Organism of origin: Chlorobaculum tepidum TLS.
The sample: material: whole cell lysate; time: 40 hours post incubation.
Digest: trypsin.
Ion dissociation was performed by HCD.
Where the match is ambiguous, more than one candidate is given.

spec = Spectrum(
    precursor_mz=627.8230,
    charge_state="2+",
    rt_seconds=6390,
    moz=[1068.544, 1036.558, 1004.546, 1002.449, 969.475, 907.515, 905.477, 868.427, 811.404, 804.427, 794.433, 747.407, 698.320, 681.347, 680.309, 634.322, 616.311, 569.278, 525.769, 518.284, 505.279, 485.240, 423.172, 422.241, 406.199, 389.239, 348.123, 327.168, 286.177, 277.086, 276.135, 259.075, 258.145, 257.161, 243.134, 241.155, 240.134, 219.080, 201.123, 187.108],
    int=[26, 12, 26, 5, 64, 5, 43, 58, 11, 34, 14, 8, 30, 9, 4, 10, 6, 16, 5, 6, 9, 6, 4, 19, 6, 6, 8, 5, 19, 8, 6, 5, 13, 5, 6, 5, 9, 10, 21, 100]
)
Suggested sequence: SVVTGIEM[Oxidation]FQK
Est. probability: 99%
PTMs: oxidation on M8; Chemical formula: C55H91N13O18S; Precursor mass error: -0.9 ppm; Share of listed intensity explained: 84%; Backbone bonds with an ion: 7 of 10; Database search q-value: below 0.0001; Protein match: Elongation factor Tu (tuf, Q8KAH0); Location: 253-263; Organism: Chlorobaculum tepidum; Measured neutral mass: 1253.631 Da; Stretches of unproven order: S1-V2, F9-K11
Peak labels: y3 at 422.241 | y4 at 569.278 | y5 at 698.320 | y6 at 811.404 | y7 at 868.427 | y8 at 969.475 | y8^2 at 485.240 | y9 at 1068.544 | b2 at 187.108 | b3 at 286.177 | y2-18 at 257.161 | y2-17 at 258.145 | y4-64 at 505.279 | y5-64 at 634.322 | y5-18 at 680.309 | y6-64 at 747.407 | y7-64 at 804.427 | y8-64 at 905.477 | y9-64 at 1004.546 | y9-18^2 at 525.769 | int VT at 201.123 | int IE at 243.134 | int EM[Oxidation]-18 at 259.075 | int FQ at 276.135 | int EM[Oxidation] at 277.086 | int M[Oxidation]FQ at 423.172